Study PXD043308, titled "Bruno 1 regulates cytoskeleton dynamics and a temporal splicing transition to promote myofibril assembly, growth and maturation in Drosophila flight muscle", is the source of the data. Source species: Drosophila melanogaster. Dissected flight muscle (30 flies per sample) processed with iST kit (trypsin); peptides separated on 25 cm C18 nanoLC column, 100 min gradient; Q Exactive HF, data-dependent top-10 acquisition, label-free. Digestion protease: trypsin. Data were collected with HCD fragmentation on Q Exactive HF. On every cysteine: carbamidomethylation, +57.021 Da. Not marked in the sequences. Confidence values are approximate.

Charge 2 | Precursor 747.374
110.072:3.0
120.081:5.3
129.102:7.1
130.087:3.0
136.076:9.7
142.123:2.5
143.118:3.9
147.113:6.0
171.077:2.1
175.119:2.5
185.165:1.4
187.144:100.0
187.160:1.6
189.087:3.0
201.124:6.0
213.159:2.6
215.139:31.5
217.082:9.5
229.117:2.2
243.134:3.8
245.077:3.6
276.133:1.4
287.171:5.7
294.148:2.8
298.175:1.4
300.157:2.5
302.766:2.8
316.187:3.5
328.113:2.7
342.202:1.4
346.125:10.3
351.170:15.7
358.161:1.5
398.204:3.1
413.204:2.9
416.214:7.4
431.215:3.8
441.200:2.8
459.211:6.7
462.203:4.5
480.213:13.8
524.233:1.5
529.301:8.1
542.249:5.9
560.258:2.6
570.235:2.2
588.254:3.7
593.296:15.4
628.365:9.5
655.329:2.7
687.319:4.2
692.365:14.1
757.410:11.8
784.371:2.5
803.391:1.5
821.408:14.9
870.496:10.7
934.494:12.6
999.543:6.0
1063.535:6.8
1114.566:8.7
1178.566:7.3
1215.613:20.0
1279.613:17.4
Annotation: 129.102 is y(1)-H2O | 130.087 is y(1)-NH3 | 147.113 is y(1) | 185.165 is internal VI-CO | 187.144 is a(2) | 189.087 is internal TD-CO | 201.124 is internal EV-CO | 213.159 is internal VI | 215.139 is b(2) | 217.082 is internal TD | 229.117 is internal EV | 243.134 is internal EL | 245.077 is internal DE | 287.171 is y(3)-CH4SO | 294.148 is y(2) | 298.175 is b(3)-H2O | 300.157 is internal IEG | 316.187 is b(3) | 328.113 is internal TDE-H2O | 342.202 is internal LEV | 346.125 is internal TDE | 351.170 is y(3) | 358.161 is internal DEL | 413.204 is b(4)-H2O | 416.214 is y(4)-CH4SO | 431.215 is b(4) | 459.211 is internal LTDE | 462.203 is y(4)-H2O | 480.213 is y(4) | 529.301 is y(5)-CH4SO | 542.249 is b(5)-H2O | 560.258 is b(5) | 593.296 is y(5) | 628.365 is y(6)-CH4SO | 655.329 is b(6)-H2O | 692.365 is y(6) | 757.410 is y(7)-CH4SO | 784.371 is b(7)-H2O | 803.391 is y(7)-H2O | 821.408 is y(7) | 870.496 is y(8)-CH4SO | 934.494 is y(8) | 999.543 is y(9)-CH4SO | 1063.535 is y(9) | 1114.566 is y(10)-CH4SO | 1178.566 is y(10) | 1215.613 is y(11)-CH4SO | 1279.613 is y(11)
Leading candidate: TLTDELEVIEGM(ox)K
ID confidence: confident
Other contenders: none close
Elemental formula: C63H108N14O25S; Monoisotopic mass: 1492.7331 Da; Source protein: Heat shock protein 60A (Hsp60A, O02649); Taxon: Drosophila melanogaster; Measured neutral mass: 1492.733 Da